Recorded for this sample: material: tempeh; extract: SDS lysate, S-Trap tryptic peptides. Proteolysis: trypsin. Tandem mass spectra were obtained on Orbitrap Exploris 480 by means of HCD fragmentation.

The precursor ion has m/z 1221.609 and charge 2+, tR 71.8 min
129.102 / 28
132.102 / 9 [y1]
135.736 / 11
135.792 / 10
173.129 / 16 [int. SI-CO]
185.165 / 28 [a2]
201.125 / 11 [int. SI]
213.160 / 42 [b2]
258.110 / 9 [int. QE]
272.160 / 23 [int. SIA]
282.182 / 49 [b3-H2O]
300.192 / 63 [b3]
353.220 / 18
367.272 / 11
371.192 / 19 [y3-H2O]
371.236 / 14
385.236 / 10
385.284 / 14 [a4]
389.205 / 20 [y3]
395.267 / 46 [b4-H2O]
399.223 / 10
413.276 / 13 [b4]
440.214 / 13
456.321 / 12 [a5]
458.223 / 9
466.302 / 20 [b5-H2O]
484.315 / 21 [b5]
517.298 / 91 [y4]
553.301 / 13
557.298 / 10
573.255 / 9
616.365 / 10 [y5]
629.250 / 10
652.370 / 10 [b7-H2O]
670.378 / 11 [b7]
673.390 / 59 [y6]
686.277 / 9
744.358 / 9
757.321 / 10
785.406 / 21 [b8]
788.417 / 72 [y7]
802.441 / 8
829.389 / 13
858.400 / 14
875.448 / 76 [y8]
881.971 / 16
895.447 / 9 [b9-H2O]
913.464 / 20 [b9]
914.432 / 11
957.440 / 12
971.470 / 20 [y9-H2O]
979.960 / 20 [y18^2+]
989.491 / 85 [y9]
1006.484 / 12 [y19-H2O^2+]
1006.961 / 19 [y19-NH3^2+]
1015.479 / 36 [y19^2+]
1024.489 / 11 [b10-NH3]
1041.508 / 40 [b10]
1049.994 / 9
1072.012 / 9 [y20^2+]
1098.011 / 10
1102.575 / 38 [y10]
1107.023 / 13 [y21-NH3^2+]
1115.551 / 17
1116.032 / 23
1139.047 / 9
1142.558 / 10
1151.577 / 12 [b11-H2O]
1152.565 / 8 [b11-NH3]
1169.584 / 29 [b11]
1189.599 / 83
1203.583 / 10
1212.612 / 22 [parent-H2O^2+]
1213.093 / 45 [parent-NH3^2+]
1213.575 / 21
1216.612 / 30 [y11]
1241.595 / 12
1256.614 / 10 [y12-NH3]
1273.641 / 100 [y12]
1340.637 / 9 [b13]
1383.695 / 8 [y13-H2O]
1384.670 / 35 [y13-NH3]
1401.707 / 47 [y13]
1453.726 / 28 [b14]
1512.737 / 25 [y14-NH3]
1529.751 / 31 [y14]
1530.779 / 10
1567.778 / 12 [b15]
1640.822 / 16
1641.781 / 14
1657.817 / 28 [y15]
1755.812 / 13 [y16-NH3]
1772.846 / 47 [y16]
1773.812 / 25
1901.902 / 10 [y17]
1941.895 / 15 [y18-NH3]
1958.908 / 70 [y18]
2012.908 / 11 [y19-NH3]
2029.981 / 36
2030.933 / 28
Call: LVSIAGEDQQQGNLNSDGVKQEL
Match confidence: 99%
Modifications: none
Monoisotopic mass: 2441.2034 Da
Bonds covered: 20 of 22
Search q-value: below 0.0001
Order not shown by the fragments: L1-V2, Q21-E22